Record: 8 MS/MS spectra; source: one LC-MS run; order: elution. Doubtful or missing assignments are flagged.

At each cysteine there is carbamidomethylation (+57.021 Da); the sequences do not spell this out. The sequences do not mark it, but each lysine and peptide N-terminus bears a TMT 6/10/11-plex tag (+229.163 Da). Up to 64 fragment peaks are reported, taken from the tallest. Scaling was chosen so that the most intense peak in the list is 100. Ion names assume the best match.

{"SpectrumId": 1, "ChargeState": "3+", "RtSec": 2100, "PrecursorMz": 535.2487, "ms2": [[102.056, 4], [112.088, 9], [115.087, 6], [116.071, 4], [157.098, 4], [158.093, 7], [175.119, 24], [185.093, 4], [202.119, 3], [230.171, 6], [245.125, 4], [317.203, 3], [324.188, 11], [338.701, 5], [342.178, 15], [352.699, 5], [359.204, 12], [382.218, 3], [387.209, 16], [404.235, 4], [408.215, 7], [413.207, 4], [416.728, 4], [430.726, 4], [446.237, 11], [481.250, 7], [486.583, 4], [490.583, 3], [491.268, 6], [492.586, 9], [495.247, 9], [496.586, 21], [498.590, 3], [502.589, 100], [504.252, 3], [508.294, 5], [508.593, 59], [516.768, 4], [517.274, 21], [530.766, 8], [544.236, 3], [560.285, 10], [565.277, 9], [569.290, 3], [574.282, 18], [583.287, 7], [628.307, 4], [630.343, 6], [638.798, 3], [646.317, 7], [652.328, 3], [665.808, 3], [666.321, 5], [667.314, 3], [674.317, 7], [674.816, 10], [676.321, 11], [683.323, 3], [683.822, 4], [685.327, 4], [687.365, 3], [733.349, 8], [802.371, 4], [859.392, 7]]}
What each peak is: 175.119 (y1 +R); 359.204 (y3 +PS); 446.237 (y4 +S); 517.274 (y5 +A); 646.317 (y6 +E); 733.349 (y7 +S); 317.203 (b1 +S); 404.235 (b2 +S); 491.268 (b3 +S); 324.188 (b4^2 +R); 352.699 (b5^2 +G); 544.236 (b8^2 +S(+79.97)SE); 158.093 (y1-NH3); 245.125 (y2-NH3); 342.178 (y3-NH3); 628.307 (y6-H2O); 802.371 (y8-H3PO4); 859.392 (y9-H3PO4); 630.343 (b4-NH3); 687.365 (b5-NH3); 387.209 (b6-H3PO4^2); 430.726 (b7-H3PO4^2); 495.247 (b8-H3PO4^2); 530.766 (b9-H3PO4^2); 574.282 (b10-H3PO4^2); 666.321 (b12-H3PO4^2); 502.589 (parent-H3PO4^3); 157.098 (internal SP-CO); 185.093 (internal SP); 102.056 (immonium E); 112.088 (immonium R-NH3); 230.171 (cleaved tag)
Proposed peptide: SSSRGS(+79.97)SEASPSR (confidence 98%)
Calculated mass: 1602.7202 Da | From protein: Voltage-dependent calcium channel gamma-8 subunit (Cacng8, Q8VHW2)

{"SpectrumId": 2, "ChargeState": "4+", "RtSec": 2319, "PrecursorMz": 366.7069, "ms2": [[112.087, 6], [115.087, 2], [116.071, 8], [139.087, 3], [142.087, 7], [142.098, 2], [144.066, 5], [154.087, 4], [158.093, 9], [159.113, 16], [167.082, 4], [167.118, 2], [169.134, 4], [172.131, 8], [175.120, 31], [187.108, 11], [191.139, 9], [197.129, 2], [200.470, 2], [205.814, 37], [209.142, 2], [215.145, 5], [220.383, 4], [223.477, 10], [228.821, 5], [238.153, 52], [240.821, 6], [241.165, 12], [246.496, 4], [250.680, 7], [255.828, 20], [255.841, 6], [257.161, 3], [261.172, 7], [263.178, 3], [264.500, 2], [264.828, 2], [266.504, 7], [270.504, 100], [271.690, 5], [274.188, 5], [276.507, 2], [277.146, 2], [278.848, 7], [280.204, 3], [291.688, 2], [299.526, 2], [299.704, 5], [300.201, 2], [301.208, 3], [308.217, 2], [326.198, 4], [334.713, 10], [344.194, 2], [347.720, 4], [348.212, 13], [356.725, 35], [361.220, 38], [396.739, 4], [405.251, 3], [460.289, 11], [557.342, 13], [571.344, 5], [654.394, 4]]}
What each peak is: 175.120 (y1 +R); 274.188 (y2 +V); 361.220 (y3 +S); 460.289 (y4 +V); 557.342 (y5 +P); 654.394 (y6 +P); 271.690 (b2^2 +RR); 215.145 (b3^3 +T); 158.093 (y1-NH3); 257.161 (y2-NH3); 344.194 (y3-NH3); 263.178 (b2-NH3^2); 356.725 (b4-H3PO4^2); 405.251 (b5-H3PO4^2); 112.087 (immonium R-NH3)
Proposed peptide: RRTS(+79.97)PPVSVR (confidence 85%) or RRT(+79.97)SPPVSVR (confidence 15%)
Calculated mass: 1462.7973 Da | From protein: Syntaphilin (Snph, Q80U23)

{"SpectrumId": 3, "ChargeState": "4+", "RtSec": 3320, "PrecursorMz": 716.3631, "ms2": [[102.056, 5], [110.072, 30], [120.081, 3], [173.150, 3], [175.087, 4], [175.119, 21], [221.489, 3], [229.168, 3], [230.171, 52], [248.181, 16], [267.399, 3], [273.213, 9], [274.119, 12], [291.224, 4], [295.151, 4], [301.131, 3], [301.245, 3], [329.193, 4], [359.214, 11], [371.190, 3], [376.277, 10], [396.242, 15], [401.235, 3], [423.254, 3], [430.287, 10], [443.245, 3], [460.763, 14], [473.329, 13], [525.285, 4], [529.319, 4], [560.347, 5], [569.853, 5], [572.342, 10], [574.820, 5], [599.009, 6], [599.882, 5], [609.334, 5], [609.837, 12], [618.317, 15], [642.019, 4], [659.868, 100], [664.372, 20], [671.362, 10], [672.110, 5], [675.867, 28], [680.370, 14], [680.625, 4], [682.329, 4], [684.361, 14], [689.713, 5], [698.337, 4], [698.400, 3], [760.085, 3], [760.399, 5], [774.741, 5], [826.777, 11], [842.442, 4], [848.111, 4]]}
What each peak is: 376.277 (y1 +K); 396.242 (y4^2 +VCR); 460.763 (y5^2 +E); 525.285 (y6^2 +E); 574.820 (y7^2 +V); 359.214 (b1 +E); 529.319 (b3 +VA); 609.334 (y8-H3PO4^2); 842.442 (b6-CH4SO); 430.287 (a2); 102.056 (immonium E); 110.072 (immonium H); 230.171 (cleaved tag)
Proposed peptide: EVAM(+15.99)TEHKM(+15.99)S(+79.97)VEEVCRK (confidence 75%) or EVAM(+15.99)T(+79.97)EHKM(+15.99)SVEEVCRK (confidence 20%)
From protein: Sodium/potassium-transporting ATPase subunit alpha-3 (Atp1a3, Q6PIC6)

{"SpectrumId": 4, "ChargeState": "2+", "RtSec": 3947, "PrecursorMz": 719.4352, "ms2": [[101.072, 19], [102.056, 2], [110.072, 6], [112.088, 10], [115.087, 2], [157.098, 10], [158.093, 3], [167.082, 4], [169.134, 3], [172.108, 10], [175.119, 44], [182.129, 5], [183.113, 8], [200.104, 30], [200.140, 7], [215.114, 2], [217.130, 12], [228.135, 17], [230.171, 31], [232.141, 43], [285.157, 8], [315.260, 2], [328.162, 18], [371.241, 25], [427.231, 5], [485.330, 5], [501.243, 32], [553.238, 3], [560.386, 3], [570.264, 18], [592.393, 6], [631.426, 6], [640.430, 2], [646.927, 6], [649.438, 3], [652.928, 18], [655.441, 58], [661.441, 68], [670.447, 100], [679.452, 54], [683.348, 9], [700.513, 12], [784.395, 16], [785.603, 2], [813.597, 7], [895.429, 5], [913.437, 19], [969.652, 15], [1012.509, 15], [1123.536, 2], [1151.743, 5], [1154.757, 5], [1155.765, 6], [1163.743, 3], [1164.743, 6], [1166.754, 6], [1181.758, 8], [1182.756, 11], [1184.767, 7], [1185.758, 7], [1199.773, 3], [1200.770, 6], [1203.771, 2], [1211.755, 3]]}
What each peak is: 175.119 (y1 +R); 371.241 (y3 +PV); 700.513 (b2 +LK); 813.597 (b3 +I); 158.093 (y1-NH3); 969.652 (b5-H3PO4); 485.330 (b5-H3PO4^2); 315.260 (a1); 785.603 (a3); 670.447 (parent-H3PO4^2); 112.088 (immonium R-NH3); 230.171 (cleaved tag)
Proposed peptide: LKISS(+79.97)PVR (confidence 85%) or LKIS(+79.97)SPVR (confidence 10%)
Calculated mass: 1436.8522 Da | From protein: WD repeat and FYVE domain-containing protein 3 (Wdfy3, Q6VNB8)

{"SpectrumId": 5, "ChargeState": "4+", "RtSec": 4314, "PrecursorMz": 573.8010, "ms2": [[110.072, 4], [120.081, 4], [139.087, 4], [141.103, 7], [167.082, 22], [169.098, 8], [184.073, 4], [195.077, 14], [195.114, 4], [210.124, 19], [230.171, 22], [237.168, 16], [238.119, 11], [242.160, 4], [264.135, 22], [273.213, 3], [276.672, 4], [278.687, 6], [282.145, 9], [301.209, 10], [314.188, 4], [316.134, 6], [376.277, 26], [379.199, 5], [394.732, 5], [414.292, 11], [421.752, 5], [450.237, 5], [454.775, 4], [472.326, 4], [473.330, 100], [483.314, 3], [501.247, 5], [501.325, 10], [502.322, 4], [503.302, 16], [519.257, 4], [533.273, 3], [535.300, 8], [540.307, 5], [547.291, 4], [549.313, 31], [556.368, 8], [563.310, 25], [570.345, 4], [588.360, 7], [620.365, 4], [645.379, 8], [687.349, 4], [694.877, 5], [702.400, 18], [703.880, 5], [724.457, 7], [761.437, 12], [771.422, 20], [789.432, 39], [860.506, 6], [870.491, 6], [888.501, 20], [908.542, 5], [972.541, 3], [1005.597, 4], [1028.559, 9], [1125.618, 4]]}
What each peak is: 376.277 (y1 +K); 473.330 (y2 +P); 237.168 (y2^2); 620.365 (y3 +M(+15.99)); 394.732 (y5^2 +PA); 972.541 (y7 +PS); 535.300 (y8^2 +P); 301.209 (b1 +A); 414.292 (b2 +L); 501.325 (b3 +S); 588.360 (b4 +S); 645.379 (b5 +G); 702.400 (b6 +G); 789.432 (b7 +S); 888.501 (b8 +V); 556.368 (y3-CH4SO); 724.457 (y5-CH4SO); 908.542 (y7-CH4SO); 1005.597 (y8-CH4SO); 503.302 (y8-CH4SO^2); 483.314 (b3-H2O); 570.345 (b4-H2O); 771.422 (b7-H2O); 870.491 (b8-H2O); 1028.559 (b10-H3PO4); 1125.618 (b11-H3PO4); 273.213 (a1); 761.437 (a7); 860.506 (a8); 141.103 (internal PA-CO); 169.098 (internal PA); 195.114 (internal PP); 264.135 (internal PPS-H2O); 282.145 (internal PPS); 316.134 (internal PAM(+15.99)); 379.199 (internal PPPS); 450.237 (internal PPSPA); 547.291 (internal PPPSPA); 230.171 (cleaved tag)
Proposed peptide: ALSSGGSVAS(+79.97)PPPSPAM(+15.99)PK (confidence 99%)
Calculated mass: 2291.1638 Da | From protein: GRB10-interacting GYF protein 1 (Gigyf1, Q99MR1)

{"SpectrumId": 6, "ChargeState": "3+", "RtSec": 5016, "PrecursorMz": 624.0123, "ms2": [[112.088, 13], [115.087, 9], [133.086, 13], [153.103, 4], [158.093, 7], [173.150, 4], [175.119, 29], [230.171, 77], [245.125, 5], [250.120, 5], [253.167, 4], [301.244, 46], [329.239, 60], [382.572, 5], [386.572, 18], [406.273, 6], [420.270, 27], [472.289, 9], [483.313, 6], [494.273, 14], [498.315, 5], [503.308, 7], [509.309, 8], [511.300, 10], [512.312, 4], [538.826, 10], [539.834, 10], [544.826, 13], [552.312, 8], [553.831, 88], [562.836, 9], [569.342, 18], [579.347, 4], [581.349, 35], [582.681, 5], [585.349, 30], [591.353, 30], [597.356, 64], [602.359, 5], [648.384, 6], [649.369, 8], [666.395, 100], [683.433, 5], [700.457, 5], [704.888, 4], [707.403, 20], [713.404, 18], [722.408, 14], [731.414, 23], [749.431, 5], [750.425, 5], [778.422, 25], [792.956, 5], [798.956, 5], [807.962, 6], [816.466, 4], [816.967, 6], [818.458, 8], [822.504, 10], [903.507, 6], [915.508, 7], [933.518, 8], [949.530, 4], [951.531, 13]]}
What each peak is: 175.119 (y1 +R); 472.289 (y4 +PLS); 569.342 (y5 +P); 666.395 (y6 +P); 329.239 (b1 +V); 483.313 (b3 +PG); 683.433 (b5 +SL); 420.270 (b6^2 +R); 512.312 (b8^2 +PS); 158.093 (y1-NH3); 245.125 (y2-NH3); 552.312 (y5-NH3); 648.384 (y6-H2O); 649.369 (y6-NH3); 749.431 (y7-H3PO4); 933.518 (y9-H3PO4); 722.408 (y14-H3PO4^2); 822.504 (b6-NH3); 503.308 (b8-H2O^2); 553.831 (b9-H3PO4^2); 602.359 (b10-H3PO4^2); 301.244 (a1); 591.353 (parent-H3PO4^3); 511.300 (internal PGSLR); 112.088 (immonium R-NH3); 230.171 (cleaved tag)
Proposed peptide: VPGSLRPST(+79.97)PPPLSR (confidence 95%) or VPGSLRPS(+79.97)TPPPLSR (confidence 5%)
Calculated mass: 1869.0076 Da

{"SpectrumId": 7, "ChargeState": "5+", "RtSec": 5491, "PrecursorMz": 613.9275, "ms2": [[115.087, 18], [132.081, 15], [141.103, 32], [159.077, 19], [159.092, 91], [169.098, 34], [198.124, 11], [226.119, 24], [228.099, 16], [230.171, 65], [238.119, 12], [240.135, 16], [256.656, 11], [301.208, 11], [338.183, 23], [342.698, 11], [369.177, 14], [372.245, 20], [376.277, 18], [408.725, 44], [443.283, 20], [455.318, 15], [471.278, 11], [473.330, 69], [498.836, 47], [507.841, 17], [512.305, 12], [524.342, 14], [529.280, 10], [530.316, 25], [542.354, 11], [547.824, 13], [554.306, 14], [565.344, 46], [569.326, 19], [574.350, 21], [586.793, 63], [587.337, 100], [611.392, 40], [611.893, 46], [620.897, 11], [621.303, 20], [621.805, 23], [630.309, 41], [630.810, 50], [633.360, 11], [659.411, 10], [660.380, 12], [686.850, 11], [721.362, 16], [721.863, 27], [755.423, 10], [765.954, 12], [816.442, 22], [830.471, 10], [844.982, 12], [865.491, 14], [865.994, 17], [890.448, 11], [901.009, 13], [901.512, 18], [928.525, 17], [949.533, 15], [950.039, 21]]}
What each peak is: 376.277 (y1 +K); 473.330 (y2 +P); 547.824 (y5^2 +PKS(+79.97)); 660.380 (y7^2 +PQ); 816.442 (b5); 408.725 (b5^2); 529.280 (b8^2 +SPG); 586.793 (b9^2 +D); 630.309 (b10^2 +S); 686.850 (b11^2 +L); 455.318 (y2-H2O); 542.354 (y3-H3PO4); 498.836 (y5-H3PO4^2); 611.392 (y7-H3PO4^2); 342.698 (b4-NH3^2); 621.303 (b10-H2O^2); 721.362 (b12-H2O^2); 574.350 (a3); 159.092 (immonium W); 230.171 (cleaved tag); 611.893 (y7-H3PO4^2 isotope); 621.805 (b10-H2O^2 isotope); 630.810 (b10^2 isotope); 721.863 (b12-H2O^2 isotope)
Proposed peptide: RSEVDSPGDSLSWTPQPKS(+79.97)PK (confidence 99%)
Calculated mass: 3064.5839 Da

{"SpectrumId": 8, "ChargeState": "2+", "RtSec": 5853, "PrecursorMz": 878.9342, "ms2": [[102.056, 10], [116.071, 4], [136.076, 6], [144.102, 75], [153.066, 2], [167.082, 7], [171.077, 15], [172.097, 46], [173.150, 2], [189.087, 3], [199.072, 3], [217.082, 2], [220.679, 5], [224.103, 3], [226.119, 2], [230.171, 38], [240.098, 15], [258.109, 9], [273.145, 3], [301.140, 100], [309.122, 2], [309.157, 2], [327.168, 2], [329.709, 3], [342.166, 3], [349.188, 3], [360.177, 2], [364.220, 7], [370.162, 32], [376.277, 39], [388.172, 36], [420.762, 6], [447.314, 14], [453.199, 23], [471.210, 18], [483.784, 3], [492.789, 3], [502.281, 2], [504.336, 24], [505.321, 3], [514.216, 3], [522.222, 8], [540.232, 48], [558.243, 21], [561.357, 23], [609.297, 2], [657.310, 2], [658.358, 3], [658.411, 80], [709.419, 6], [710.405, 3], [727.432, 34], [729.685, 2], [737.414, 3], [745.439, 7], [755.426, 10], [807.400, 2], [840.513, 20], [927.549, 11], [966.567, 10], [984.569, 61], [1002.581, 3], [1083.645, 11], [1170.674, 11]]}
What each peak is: 376.277 (y1 +K); 504.336 (y3 +AG); 561.357 (y4 +G); 658.411 (y5 +P); 727.432 (y6-H3PO4); 807.400 (y6-H2O); 364.220 (y6-H3PO4^2); 226.119 (internal PGA); 102.056 (immonium E); 230.171 (cleaved tag)
Proposed peptide: SNGEVSES(+79.97)PGAGK (confidence 60%) or SNGEVS(+79.97)ESPGAGK (confidence 30%)
From protein: Bromodomain PHD finger transcription factor (Bptf, A2A654)

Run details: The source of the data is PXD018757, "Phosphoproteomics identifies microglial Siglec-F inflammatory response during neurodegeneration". This sample is of Mus musculus origin. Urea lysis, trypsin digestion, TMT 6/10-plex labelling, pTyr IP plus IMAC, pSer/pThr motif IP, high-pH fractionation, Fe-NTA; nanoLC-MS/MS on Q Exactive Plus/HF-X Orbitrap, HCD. Recorded for this sample: method: TMT labelled, phosphopeptide enrichment, LC-MS/MS. Peptides were generated by digestion with trypsin. These are HCD spectra.